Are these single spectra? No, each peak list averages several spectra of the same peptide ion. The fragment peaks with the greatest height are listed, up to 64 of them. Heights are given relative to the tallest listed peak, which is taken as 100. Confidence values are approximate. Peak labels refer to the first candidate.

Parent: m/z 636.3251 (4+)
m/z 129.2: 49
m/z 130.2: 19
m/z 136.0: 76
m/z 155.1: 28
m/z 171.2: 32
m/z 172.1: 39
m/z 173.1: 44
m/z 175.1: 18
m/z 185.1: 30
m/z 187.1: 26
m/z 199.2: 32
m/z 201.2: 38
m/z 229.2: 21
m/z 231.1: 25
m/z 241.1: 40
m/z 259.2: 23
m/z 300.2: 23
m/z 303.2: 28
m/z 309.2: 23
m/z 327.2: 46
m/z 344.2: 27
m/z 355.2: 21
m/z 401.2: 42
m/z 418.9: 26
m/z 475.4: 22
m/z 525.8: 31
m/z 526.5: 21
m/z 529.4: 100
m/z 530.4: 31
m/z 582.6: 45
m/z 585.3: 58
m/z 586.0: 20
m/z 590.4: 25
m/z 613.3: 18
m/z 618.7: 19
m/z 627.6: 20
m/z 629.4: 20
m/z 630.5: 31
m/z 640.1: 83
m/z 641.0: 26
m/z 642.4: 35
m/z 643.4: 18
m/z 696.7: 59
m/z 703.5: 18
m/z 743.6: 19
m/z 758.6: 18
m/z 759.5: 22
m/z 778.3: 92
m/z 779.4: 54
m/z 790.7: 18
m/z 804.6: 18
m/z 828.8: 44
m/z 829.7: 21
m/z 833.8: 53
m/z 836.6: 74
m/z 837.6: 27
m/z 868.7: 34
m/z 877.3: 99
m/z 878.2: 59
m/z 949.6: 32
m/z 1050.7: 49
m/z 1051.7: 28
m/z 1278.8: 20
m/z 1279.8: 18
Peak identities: 129.2 (y1-H2O), 136.0 (immonium Y), 155.1 (b2-NH3), 172.1 (b2), 231.1 (a3), 241.1 (b3-H2O), 259.2 (b3), 303.2 (y2), 355.2 (b4-NH3), 418.9 (y7(2+)), 475.4 (y8(2+)), 529.4 (y4), 530.4 (y4 iso1), 582.6 (y10(2+)), 585.3 (y15(3+) or b6-NH3), 640.1 (y11(2+)), 642.4 (y5), 643.4 (y5 iso1), 696.7 (y12(2+)), 778.3 (y13(2+)), 828.8 (y14(2+)), 836.6 (y7), 837.6 (y7 iso1), 877.3 (y15(2+)), 949.6 (y8), 1050.7 (y9), 1051.7 (y9 iso1), 1278.8 (y11), 1279.8 (y11 iso1)
Candidate: GNSIDDSTPTYLDITIGHLPERK - firm
Modifications: none | Formula: C110H176N30O39 | Bonds covered: 14 of 22 | Stretches of unproven order: G1-N2, I4-T8, G17-H18, P20-E21, R22-K23

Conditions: Species: Zea mays. Note that fragmentation was by HCD. Expect fragment mass errors of up to 0.5 m/z.